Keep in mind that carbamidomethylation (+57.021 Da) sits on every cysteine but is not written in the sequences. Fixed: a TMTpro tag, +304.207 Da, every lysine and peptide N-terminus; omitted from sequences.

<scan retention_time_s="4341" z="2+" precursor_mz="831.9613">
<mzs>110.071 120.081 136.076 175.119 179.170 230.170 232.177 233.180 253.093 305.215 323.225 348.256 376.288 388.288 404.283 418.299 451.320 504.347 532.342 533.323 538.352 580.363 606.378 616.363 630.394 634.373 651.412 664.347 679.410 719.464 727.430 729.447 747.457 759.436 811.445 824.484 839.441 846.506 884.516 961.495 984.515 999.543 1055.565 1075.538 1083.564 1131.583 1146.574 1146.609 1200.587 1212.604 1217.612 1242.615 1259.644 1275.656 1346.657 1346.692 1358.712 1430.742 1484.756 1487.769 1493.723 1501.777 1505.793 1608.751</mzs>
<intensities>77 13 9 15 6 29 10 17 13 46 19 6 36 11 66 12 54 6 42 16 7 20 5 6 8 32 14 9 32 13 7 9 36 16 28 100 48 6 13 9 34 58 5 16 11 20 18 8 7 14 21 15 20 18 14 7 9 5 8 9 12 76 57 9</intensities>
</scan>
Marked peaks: 451.320 (y1+), 580.363 (y2+), 727.430 (y3+), 824.484 (y4+), 984.515 (y5+), 1131.583 (y6+), 1259.644 (y7+), 404.283 (b1+), 532.342 (b2+), 679.410 (b3+), 839.441 (b4+), 1083.564 (b6+), 1212.604 (b7+), 1242.615 (y7-NH3+), 376.288 (a1+), 504.347 (a2+), 651.412 (a3+), 811.445 (a4+), 1055.565 (a6+), 120.081 (Imm-F), 305.215 (whole tag)
Putative peptide: VQFCPFEK [0.99]
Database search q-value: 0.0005
Protein match: Large ribosomal subunit protein mL53 (Mrpl53, B2RYW4)
Protein positions: 18-25
Species: Rattus norvegicus
Order taken from the database: none

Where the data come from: Biological source: Rattus norvegicus. Conditions of this sample: material: hippocampus; time: aged (70 weeks old at start); tmt mix: ethanol gavage and water gavage rats; fraction: 13. The digesting enzyme was trypsin. Analysis was carried out on Q Exactive HF.